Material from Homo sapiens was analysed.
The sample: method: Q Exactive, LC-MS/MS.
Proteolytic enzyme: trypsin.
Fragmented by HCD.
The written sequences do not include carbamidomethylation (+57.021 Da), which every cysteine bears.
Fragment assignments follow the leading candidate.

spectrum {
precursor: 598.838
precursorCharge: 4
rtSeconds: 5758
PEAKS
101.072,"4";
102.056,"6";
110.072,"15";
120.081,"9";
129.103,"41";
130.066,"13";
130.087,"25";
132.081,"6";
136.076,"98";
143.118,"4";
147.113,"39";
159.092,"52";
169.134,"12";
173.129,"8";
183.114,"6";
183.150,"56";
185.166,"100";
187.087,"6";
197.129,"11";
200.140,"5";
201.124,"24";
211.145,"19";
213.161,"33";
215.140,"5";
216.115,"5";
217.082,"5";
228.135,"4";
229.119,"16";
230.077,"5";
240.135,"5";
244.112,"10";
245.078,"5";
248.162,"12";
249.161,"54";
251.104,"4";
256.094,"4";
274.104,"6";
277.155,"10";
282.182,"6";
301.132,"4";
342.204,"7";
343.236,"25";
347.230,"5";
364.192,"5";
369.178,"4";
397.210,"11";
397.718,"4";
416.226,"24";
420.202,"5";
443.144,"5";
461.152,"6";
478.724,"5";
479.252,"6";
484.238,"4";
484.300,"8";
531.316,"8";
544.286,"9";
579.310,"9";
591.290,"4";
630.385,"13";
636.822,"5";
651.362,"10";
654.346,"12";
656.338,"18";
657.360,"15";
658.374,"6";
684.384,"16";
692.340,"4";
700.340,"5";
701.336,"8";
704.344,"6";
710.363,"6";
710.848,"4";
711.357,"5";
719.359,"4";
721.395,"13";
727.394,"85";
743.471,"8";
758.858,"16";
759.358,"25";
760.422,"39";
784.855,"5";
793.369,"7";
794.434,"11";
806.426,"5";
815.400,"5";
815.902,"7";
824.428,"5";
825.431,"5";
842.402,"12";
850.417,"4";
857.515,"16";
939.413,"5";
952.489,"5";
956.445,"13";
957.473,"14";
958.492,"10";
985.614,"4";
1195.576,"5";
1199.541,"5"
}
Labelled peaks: imm Q 101.072, imm E 102.056, y1-H2O+ 129.103, y1-NH3+ 130.087, y1+ 147.113, a2+ 185.166, b2+ 213.161, b3+ 342.204, y3+ 343.236, y9-H2O++ 484.300, y5+ 531.316, y6+ 630.385, y18+++ 651.362, y19+++ 684.384, y20+++ 727.394, y7+ 743.471, y21+++ 760.422, b15++ 825.431, y8+ 857.515, y9+ 985.614
Suggested sequence: IVEVGPRDGLQNEKNIVSTPVK, secure
Mods: none
Monoisotopic mass: 2391.3122 Da
Matched intensity: 36%
Bonds covered: 11 of 21
Taxon: Homo sapiens
Measured neutral mass: 2391.323 Da